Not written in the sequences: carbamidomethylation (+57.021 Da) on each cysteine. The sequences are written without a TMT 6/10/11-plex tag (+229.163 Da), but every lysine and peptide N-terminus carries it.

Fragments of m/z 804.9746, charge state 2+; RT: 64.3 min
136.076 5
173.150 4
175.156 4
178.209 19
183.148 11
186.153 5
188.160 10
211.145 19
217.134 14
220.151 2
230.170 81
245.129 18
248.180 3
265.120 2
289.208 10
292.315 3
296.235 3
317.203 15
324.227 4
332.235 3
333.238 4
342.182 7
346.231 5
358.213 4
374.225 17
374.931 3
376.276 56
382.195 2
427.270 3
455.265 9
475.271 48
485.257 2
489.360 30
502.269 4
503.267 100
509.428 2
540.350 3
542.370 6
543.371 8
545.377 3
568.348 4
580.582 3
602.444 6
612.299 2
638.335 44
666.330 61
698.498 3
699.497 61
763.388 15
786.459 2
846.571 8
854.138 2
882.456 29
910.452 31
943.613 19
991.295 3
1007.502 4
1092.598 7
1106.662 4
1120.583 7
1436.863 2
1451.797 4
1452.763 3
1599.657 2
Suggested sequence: SGEYPFPLIK (99%)
PTMs: only the fixed ones
Theoretical neutral mass: 1607.9329 Da
Matched intensity: 86%
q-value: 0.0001
Protein's organism: Mus musculus
Neutral mass: 1607.935 Da
Order not shown by the fragments: none
Fragment annotation: 136.076 = imm Y, 183.148 = int(PL-CO), 211.145 = int(PL), 217.134 = int(PF-CO), 230.170 = tag ion, 245.129 = int(PF), 289.208 = a1, 317.203 = b1, 324.227 = int(PLI), 342.182 = int(PFP), 346.231 = a2, 358.213 = int(FPL), 374.225 = b2, 376.276 = y1, 455.265 = int(PFPL), 475.271 = a3, 485.257 = b3-H2O, 489.360 = y2, 503.267 = b3, 568.348 = int(PFPLI), 602.444 = y3, 638.335 = a4, 666.330 = b4, 699.497 = y4, 763.388 = b5, 846.571 = y5, 882.456 = a6, 910.452 = b6, 943.613 = y6, 1007.502 = b7, 1092.598 = a8, 1120.583 = b8

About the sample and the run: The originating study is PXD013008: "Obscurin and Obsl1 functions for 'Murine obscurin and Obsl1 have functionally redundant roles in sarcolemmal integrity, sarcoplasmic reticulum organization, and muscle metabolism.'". Species: Mus musculus. Sample conditions: run type: fraction series; material: soleus muscle. Cleaved with trypsin. Mass spectrometer LTQ Orbitrap Elite, fragmentation HCD.